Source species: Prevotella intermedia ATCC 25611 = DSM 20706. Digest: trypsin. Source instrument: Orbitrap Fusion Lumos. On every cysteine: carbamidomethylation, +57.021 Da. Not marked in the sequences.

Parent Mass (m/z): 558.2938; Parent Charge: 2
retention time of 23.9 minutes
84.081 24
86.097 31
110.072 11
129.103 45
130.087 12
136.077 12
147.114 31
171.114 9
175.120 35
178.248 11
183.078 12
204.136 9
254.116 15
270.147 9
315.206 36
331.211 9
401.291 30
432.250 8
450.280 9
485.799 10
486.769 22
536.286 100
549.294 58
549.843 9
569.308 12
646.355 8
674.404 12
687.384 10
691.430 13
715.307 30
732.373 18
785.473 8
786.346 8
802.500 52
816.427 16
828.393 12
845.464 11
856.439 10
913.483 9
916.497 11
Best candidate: [Acetyl]-TREGNDLIR [favoured]
Neutral mass: 1114.573 Da
Ions assigned: 86.097 = immonium L/I, 175.120 = y1, 401.291 = y3, 486.769 = y8²⁺, 549.294 = parent-H2O²⁺, 687.384 = y6, 715.307 = b6, 816.427 = y7, 828.393 = b7